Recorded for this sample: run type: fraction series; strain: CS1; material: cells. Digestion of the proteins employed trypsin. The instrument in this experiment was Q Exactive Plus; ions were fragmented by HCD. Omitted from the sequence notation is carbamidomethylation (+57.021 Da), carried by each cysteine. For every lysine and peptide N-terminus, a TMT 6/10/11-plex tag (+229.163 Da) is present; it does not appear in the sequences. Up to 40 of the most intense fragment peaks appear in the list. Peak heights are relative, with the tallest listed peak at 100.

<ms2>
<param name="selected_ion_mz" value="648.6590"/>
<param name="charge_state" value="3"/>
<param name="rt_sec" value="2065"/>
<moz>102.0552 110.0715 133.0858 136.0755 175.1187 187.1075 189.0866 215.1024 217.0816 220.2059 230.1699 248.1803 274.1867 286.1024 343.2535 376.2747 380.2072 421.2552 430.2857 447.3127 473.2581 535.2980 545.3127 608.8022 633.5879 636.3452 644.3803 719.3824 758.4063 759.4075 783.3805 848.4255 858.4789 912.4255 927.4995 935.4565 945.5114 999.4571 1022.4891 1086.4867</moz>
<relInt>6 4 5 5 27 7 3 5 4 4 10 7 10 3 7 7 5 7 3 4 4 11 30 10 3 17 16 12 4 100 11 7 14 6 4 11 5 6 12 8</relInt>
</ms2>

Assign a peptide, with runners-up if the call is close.
ISDVDVSSEM[Oxidation]TNFVR
ID confidence: very high

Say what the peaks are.
175.1187 [y1] | 274.1867 [y2] | 421.2552 [y3] | 535.2980 [y4] | 636.3452 [y5] | 783.3805 [y6] | 912.4255 [y7] | 999.4571 [y8] | 1086.4867 [y9] | 343.2535 [b1] | 430.2857 [b2] | 545.3127 [b3] | 644.3803 [b4] | 759.4075 [b5] | 858.4789 [b6] | 945.5114 [b7] | 719.3824 [y6-CH4SO] | 848.4255 [y7-CH4SO] | 935.4565 [y8-CH4SO] | 1022.4891 [y9-CH4SO] | 927.4995 [b7-H2O] | 187.1075 [internal VS] | 189.0866 [internal SE-CO] | 215.1024 [internal DV] | 217.0816 [internal SE] | 102.0552 [Imm-E] | 230.1699 [intact tag]

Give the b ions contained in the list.
b1, b2, b3, b4, b5, b6 and b7.